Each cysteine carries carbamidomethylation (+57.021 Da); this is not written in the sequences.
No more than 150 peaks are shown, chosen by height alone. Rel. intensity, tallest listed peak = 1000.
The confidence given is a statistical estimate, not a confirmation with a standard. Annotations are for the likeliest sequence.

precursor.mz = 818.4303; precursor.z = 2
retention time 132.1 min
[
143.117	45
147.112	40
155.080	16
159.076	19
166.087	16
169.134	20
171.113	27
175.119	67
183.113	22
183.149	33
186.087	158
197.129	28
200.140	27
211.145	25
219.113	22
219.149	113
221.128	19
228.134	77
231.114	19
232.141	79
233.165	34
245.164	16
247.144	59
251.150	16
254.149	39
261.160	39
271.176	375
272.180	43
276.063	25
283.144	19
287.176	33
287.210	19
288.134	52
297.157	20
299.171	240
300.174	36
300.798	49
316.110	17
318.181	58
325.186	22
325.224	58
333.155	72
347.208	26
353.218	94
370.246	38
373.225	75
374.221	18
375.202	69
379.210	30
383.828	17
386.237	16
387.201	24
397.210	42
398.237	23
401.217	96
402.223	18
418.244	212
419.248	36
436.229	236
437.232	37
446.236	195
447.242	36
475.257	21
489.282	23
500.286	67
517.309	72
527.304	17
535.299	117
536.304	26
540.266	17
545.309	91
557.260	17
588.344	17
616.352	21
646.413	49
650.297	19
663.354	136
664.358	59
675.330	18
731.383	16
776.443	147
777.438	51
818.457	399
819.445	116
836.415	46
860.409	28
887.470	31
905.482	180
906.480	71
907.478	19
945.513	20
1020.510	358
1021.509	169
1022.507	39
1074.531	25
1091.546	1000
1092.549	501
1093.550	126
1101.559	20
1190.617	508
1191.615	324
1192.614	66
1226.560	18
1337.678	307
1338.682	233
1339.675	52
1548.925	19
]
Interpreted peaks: y1 +R = 175.12, y2 +G = 232.14, y3 +F = 379.21, y4 +G = 436.23, y5 +V = 535.30, y6 +Q = 663.35, y7 +I = 776.44, y8 +E = 905.48, y9 +D = 1020.51, y10 +A = 1091.55, y11 +V = 1190.62, y12 +F = 1337.68, b3 +AGG = 186.09, b4 +L = 299.17, b5 +F = 446.24, b6 +V = 545.31, b7 +A = 616.35, b9 +DE = 860.41, b11 +IQ = 1101.56, y8-H2O = 887.47, y10-NH3 = 1074.53, b6-H2O = 527.30, a4 = 271.18, a5 = 418.24, internal GL-CO = 143.12, internal GL = 171.11, internal QV-CO = 200.14, internal FV-CO = 219.15, internal QV = 228.13, internal LF-CO = 233.17, internal FV = 247.14, internal LF = 261.16, internal GLF = 318.18, internal GGLF = 375.20, internal IQVG = 398.24, a4 isotope = 272.18, b4 isotope = 300.17, a5 isotope = 419.25, y4 isotope = 437.23, b5 isotope = 447.24, y5 isotope = 536.30, y6 isotope = 664.36, y8 isotope = 906.48, y8 2nd isotope = 907.48, y9 isotope = 1021.51, y9 2nd isotope = 1022.51, y10 isotope = 1092.55, y10 2nd isotope = 1093.55, y11 isotope = 1191.62, y11 2nd isotope = 1192.61, y12 isotope = 1338.68, y12 2nd isotope = 1339.68
Candidates, best first:
1) AGGLFVADEIQVGFGR: secure
Theoretical neutral mass: 1634.8417 Da; Share of listed intensity explained: 76%; Precursor neutral mass: 1634.846 Da; Order taken from the database: A1-G3

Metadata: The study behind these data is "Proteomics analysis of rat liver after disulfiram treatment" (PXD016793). Taxon: Rattus norvegicus. Sample details: strain: Sprague-Dawley; material: liver; treatment: disulfiram; dose: 100 mg/kg body weight; medium: standard diet; time: 12 weeks. The proteins were cleaved with trypsin. MS instrument: Q Exactive | fragmentation: HCD.